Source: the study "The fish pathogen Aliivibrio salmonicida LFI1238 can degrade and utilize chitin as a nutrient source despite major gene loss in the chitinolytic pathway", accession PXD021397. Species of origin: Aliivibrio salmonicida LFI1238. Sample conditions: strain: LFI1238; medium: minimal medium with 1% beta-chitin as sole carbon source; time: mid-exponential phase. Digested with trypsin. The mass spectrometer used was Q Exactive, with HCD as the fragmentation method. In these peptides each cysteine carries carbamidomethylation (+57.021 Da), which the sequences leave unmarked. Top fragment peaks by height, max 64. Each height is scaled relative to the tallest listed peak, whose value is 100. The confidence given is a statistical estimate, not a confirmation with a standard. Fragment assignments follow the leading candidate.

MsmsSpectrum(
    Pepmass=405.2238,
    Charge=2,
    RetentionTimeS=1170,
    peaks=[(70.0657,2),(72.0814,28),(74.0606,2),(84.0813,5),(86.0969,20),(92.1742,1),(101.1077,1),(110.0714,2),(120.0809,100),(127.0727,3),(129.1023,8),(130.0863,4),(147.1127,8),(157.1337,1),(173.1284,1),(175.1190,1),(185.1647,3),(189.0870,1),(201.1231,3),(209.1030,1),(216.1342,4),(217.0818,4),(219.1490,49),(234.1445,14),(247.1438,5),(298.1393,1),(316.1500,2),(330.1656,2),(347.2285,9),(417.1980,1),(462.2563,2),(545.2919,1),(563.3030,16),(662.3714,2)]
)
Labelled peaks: 147.1127 [y1 +K] | 234.1445 [y2 +S] | 347.2285 [y3 +L] | 462.2563 [y4 +D] | 563.3030 [y5 +T] | 662.3714 [y6 +V] | 247.1438 [b2 +FV] | 129.1023 [y1-H2O] | 130.0863 [y1-NH3] | 216.1342 [y2-H2O] | 545.2919 [y5-H2O] | 219.1490 [a2] | 173.1284 [internal VT-CO] | 189.0870 [internal TD-CO] | 201.1231 [internal VT] | 217.0818 [internal TD] | 298.1393 [internal VTD-H2O] | 316.1500 [internal VTD] | 330.1656 [internal TDL] | 417.1980 [internal TDLS] | 72.0814 [V immonium] | 74.0606 [T immonium] | 84.0813 [K-NH3 immonium] | 86.0969 [L/I immonium] | 101.1077 [K immonium] | 120.0809 [F immonium]
Sequences that fit: {"FVTDLSK": "99%"}
Share of listed intensity explained: 95%; Source protein: Inosine-5'-monophosphate dehydrogenase (guaB, B6EGZ5); Protein positions: 141-147; Organism: Aliivibrio salmonicida; Order not shown by the fragments: none